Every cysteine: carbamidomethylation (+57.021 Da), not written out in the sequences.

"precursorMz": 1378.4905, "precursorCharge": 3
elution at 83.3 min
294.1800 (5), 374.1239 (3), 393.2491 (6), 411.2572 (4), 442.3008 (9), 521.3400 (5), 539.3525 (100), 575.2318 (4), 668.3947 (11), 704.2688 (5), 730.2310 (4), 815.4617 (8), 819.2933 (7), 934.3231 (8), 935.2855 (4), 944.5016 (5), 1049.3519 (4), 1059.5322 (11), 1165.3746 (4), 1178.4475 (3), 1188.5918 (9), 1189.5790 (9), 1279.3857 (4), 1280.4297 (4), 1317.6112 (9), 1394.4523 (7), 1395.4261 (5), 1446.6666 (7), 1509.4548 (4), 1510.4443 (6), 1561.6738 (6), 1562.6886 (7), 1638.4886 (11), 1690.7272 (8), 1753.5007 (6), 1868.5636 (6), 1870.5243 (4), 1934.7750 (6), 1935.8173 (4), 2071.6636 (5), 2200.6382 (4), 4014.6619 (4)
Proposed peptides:
* KEDSDEDDDDDDDEDDSDEDEEDEEEDEFEPPVVK (very high, 99%)
Molecular formula: C162H229N37O90; Calculated mass: 4132.4480 Da; Share of listed intensity explained: 79%; Cleavages seen: 23 of 34; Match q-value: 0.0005; Observed mass: 4132.450 Da
Peaks accounted for: 294.18 int(PPV); 393.25 int(PPVV); 442.30 y4; 539.35 y5; 575.23 b5; 668.39 y6; 704.27 b6; 815.46 y7; 819.29 b7; 934.32 b8; 944.50 y8; 1049.35 b9; 1059.53 y9; 1188.59 y10; 1279.39 b11; 1317.61 y11; 1394.45 b12; 1446.67 y12; 1509.45 b13; 1561.67 y13; 1562.69 y13 isotope; 1638.49 b14; 1690.73 y14; 1753.50 b15; 1868.56 b16; 1934.78 y16

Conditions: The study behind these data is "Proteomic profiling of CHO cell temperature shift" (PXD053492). This sample is of Cricetulus griseus origin. Conditions of this sample: strain: CHO-K1 (monoclonal antibody producing); material: cells; medium: SFM-II; treatment: temperature shift to 31 °C. The digest was prepared with trypsin. Instrument used: Orbitrap Eclipse. Fragmentation used: HCD.